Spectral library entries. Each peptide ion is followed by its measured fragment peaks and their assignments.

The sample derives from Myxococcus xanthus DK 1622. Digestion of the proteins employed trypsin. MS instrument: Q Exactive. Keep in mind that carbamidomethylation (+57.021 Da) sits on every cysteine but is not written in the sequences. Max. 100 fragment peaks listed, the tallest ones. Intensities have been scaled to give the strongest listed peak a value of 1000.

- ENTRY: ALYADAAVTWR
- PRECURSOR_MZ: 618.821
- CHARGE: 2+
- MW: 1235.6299
m/z (Th)	RA	annotation
86.097	491	immonium L/I
90.056	67
91.055	14
101.072	10
102.056	14
104.053	69
110.072	39
112.087	11	immonium R-NH3
115.087	12	internal AA-CO
119.049	11
120.081	100
129.103	81
130.086	13
136.076	1000	immonium Y
143.082	43	internal AA
147.113	43
157.134	453	a2
158.092	11	y1-NH3
159.077	17	internal AD-CO
159.091	10	immonium W
169.097	13
173.128	11	internal VT-CO
175.119	129	y1
183.149	32
185.129	266	b2
185.165	28
187.072	31	internal AD
191.084	54
197.128	10
201.123	16	internal VT
207.113	171	internal YA-CO
211.146	13
212.104	12
215.139	11
219.080	36
229.119	11
235.108	216	internal YA
249.159	50	internal LY-CO
258.108	29	internal ADA
265.086	28
272.170	14
277.155	12	internal LY
284.185	55
300.182	10
303.171	59
329.146	31	internal ADAA
344.171	32	y2-NH3
348.192	96	b3
350.134	96	internal YAD
352.119	13
360.194	12
361.198	43	y2
419.232	14	b4
421.170	31	internal YADA
423.259	11
445.219	33	y3-NH3
462.245	113	y3
492.209	18
561.315	150	y4
601.277	43
632.351	151	y5
640.343	10
673.314	16
692.423	11
703.265	11
703.388	268	y6
818.415	391	y7
889.451	351	y8
1008.503	15
1052.514	290	y9
Match confidence: firm

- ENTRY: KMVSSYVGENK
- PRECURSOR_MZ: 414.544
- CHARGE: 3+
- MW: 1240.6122
m/z (Th)	RA	annotation
86.097	262
87.056	43	immonium N
91.055	32
98.061	53
101.072	39
102.055	31	immonium E
110.072	358
112.087	27
115.087	31
119.050	45
120.081	31
127.087	49
129.066	26
129.102	316	y1-H2O
130.086	63	y1-NH3
136.076	899	immonium Y
141.066	26
143.118	25
147.113	124	y1
153.102	30
155.082	46
157.097	31
158.092	43
159.076	52
171.113	62
175.119	195
183.113	30
183.149	25
187.071	67
195.088	27
201.123	30
203.103	32
209.092	44
211.144	21
215.115	21	b4-NH3++
215.139	75
223.107	22
226.118	134
231.097	38
240.134	23
243.135	69
244.129	102	y2-NH3
246.181	23
247.144	26
253.093	28
257.643	29
260.142	22	b2
261.156	305	y2
264.145	24
272.172	28
273.648	27	y5++
284.663	23
292.139	56
296.136	33
301.116	28	internal GEN
301.186	30
322.187	232
336.184	93
337.180	36
341.200	26	b3-H2O
347.174	23
357.216	32
359.211	40	b3
364.695	30
365.684	24
371.237	34
372.186	44	y3-H2O
385.747	1000
388.230	29
390.202	26	y3
397.217	29
412.183	22
428.231	35	b4-H2O
437.211	45
447.219	516	y4
458.307	24
471.310	26
484.254	38
485.284	102
497.253	29
506.236	54
515.264	96	b5-H2O
533.275	133	b5
534.303	113
536.284	47
546.288	198	y5
552.288	29
575.348	25
582.289	30
586.331	84
602.359	28
620.344	36
668.340	23	a6
673.343	27
678.325	55	b6-H2O
690.383	48
696.337	153	b6
714.388	22
715.377	25
730.363	23
Match confidence: firm

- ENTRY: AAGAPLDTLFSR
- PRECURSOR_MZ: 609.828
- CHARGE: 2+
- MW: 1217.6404
m/z (Th)	RA	annotation
86.097	551	immonium L/I
87.056	18
101.072	73	internal AG-CO
102.055	56
104.053	38
110.072	161
112.087	15	immonium R-NH3
115.087	191	a2
120.081	250	immonium F
129.066	42	internal AG
129.102	235
130.065	14
130.086	39
136.076	150
141.102	55	internal AP-CO
143.082	280	b2
143.118	37
147.112	44
155.082	75
157.133	13
158.092	15	y1-NH3
159.092	19
169.097	154	internal AP
169.133	31
171.077	13
171.113	34
173.129	102
175.119	191	y1
183.113	13
183.149	190	internal PL-CO
185.165	18
187.145	40	internal TL-CO
197.128	45	internal TL-H2O
200.103	1000	b3
201.123	44
203.084	48
211.144	106	internal PL
215.139	49	internal TL
217.081	15	internal DT
219.149	59
226.119	94	internal GAP
227.175	13
228.098	44
243.145	327	a4
247.144	18
249.160	68
251.150	12
261.156	14
262.150	33	y2
271.140	184	b4
272.172	15
277.156	99
297.155	13	internal AGAP
318.179	12
326.172	80	internal PLD
334.181	15
339.204	17	internal GAPL
343.205	15
355.069	15
389.218	13
408.192	13
409.218	73	y3
427.216	30	internal PLDT
432.232	20
440.263	76
465.755	37	y8-H2O++
471.292	46
474.761	380	y8++
498.250	12
512.308	16
522.301	47	y4
540.301	13	internal PLDTL
541.252	16
569.295	53
573.370	19
580.376	37
596.764	30
623.352	192	y5
681.366	18
688.846	19
706.354	38
736.342	14
738.376	283	y6
741.464	41
763.155	14
801.436	78
805.432	18
828.456	14
844.427	43
851.464	140	y7
872.455	20
922.530	12
930.502	29	y8-H2O
931.485	17	y8-NH3
948.515	956	y8
952.500	13
1003.542	14
1009.568	13
1014.538	31
1076.568	126	y10
Match confidence: firm

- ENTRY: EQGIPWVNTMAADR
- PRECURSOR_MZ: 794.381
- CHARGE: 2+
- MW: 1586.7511
m/z (Th)	RA	annotation
110.072	80
115.087	14
120.081	105
127.087	14
129.066	66
129.102	180
130.087	23
132.081	16
136.076	109
141.102	18
143.118	159	internal GI-CO
147.076	22
147.113	42
155.081	18
157.097	13
157.134	18
159.076	17	internal AD-CO
159.092	14	immonium W
169.097	16
169.134	16
171.077	13
171.112	17	internal GI
173.129	21
175.119	179	y1
183.113	18
183.149	20	internal IP-CO
185.092	13
185.128	21
185.165	45
186.088	19	internal QG
186.124	19	internal VN-CO
187.072	21	internal AD
187.145	43
189.087	14
197.129	25
199.181	14
200.140	48
201.123	52
211.145	15	internal IP
212.102	53
213.086	19
213.159	41
214.118	15	internal VN
215.138	23
222.087	24
226.119	14
227.102	13
227.177	22
228.134	44
229.118	47
230.114	18	a2
233.165	13
240.098	175	b2-H2O
242.150	28
243.133	18
244.166	19
246.156	15
254.149	15
256.144	26	internal PW-CO
258.108	105	b2
269.122	14
270.107	13
272.172	19
280.094	13
284.141	89	internal PW
288.202	27
297.119	378	b3-H2O
299.171	18	internal QGI
300.154	14
315.130	281	b3
315.166	16	internal VNT
327.165	13
361.184	14	y3
364.198	16
365.181	17
382.209	161
383.206	52	internal PWV
400.219	62
410.204	25	b4-H2O
413.732	13
432.217	14	y4
469.308	13
523.259	15
541.267	17
563.256	23	y5
572.267	15	y10-NH3++
580.782	119	y10++
664.307	18	y6
778.356	100	y7
784.904	27
877.420	115	y8
1063.499	50	y9
1143.531	25	y10-NH3
1160.552	1000	y10
1330.655	52	y12
Match confidence: firm

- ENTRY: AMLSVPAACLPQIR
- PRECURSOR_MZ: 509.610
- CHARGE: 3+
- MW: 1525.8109
m/z (Th)	RA	annotation
115.087	36
120.081	183
127.087	445
129.103	53
133.043	150	immonium C(cam)
133.086	16
136.076	85
141.102	138
147.113	14
157.134	63
158.093	18	y1-NH3
159.113	46
166.053	66
169.097	193
169.134	13
175.090	358	a2
175.119	215	y1
183.113	21
185.129	51
187.144	13
201.124	145
203.085	312	b2
207.113	219
226.119	97
227.479	25
229.157	14
232.075	39
233.166	16
235.107	66
240.134	207	internal PAA
246.127	76
257.161	191	y4++
258.145	13
266.138	41
266.175	21
271.176	19	y2-NH3
274.121	14
282.181	59
284.186	95
288.202	40	y2
300.164	16
309.155	91
313.215	73
314.151	14
316.169	44	b3
329.185	40
331.191	16
331.226	139
337.186	19
339.202	38	internal LPQ
349.198	13
349.238	179
371.171	74
372.247	15
374.268	59
385.190	101	b4-H2O
391.697	15
392.199	38
392.279	102
400.165	78	internal PAAC
402.268	70
403.198	19	b4
408.224	50
416.261	63	y3
418.237	41
420.275	941
438.285	53
456.264	15
463.322	16
465.731	17
472.257	14
479.264	52
484.259	112	b5-H2O
491.314	223
496.286	87	y4-NH3
496.755	55
502.269	52	b5
513.317	1000	y4
513.785	73
569.281	77
571.345	16
598.802	15
609.341	41
613.807	94
626.399	221	y5
634.317	45
636.320	37
672.391	38
676.344	14
710.385	21
722.424	14
781.383	70
783.392	61
786.427	206	y6
835.470	38
857.467	163	y7
866.476	15
928.499	115	y8
930.514	15
1025.560	106	y9
Match confidence: firm

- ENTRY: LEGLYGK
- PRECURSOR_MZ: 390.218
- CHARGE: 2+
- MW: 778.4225
m/z (Th)	RA	annotation
66.855	37
70.066	25
72.082	53
84.045	27	immonium E-H2O
84.081	63	immonium K-NH3
86.097	1000	immonium L/I
88.040	12
102.055	70	immonium E
120.081	100
129.103	87	y1-H2O
130.086	26	y1-NH3
134.045	18
136.076	142	immonium Y
143.117	17
147.113	66	y1
149.023	22
169.133	14
175.119	18
185.165	38
186.123	31	y2-H2O
187.072	16	internal EG
197.128	23
204.134	194	y2
215.139	249	a2
233.165	25
243.134	57	b2
246.181	14
274.104	10
300.155	47	b3
367.198	152	y3
372.224	46
480.283	14	y4
519.278	27
537.303	139	y5
568.346	11
648.335	32	y6-H2O
666.346	88	y6
Match confidence: firm